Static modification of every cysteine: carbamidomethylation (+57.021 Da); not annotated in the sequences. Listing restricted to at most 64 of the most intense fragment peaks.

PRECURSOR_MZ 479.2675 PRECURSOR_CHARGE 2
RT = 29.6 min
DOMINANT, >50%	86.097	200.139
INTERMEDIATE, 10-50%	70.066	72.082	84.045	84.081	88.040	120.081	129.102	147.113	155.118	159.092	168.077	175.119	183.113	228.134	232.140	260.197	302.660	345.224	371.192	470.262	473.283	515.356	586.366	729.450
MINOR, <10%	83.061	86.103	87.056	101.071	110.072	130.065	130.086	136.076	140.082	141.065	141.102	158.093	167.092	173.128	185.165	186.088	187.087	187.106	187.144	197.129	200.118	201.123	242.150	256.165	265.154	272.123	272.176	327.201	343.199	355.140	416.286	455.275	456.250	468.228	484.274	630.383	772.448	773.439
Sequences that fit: {"QGWIQLGR": "99%"}
Error: +1.3 ppm
Intensity explained: 40%
Cleavages seen: 6 of 7
Species: Echinococcus multilocularis
Precursor neutral mass: 956.520 Da
Stretches of unproven order: Q1-G2
Assignments: 84.045 [Q-NH3 immonium] | 86.097 [L/I immonium] | 101.071 [a1] | 158.093 [a2] | 159.092 [W immonium] | 168.077 [b2-H2O] | 175.119 [y1] | 186.088 [b2] | 232.140 [y2] | 345.224 [y3] | 355.140 [b3-NH3] | 455.275 [y4-H2O] | 456.250 [y4-NH3] | 468.228 [b4-NH3] | 470.262 [precursor-H2O^2+] | 473.283 [y4] | 586.366 [y5] | 772.448 [y6]
Likely co-fragmented peptide: NLVDVGVIK, charge 2, m/z 478.79; its peaks: 147.113 [y1] | 228.134 [b2] | 260.197 [y2] | 327.201 [b3] | 416.286 [y4] | 515.356 [y5] | 630.383 [y6] | 729.450 [y7]

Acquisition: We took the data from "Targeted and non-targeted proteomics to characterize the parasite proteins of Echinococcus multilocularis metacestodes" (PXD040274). Sampled organism(s): Echinococcus multilocularis. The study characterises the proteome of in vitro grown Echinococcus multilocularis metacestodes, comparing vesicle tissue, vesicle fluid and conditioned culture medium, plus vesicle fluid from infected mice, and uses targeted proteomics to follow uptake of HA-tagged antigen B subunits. Sample conditions: material: metacestode vesicle tissue; method: nanoLC C18, Q Exactive, data-dependent label-free. The protein sample was treated with trypsin for digestion. Frag. method: HCD.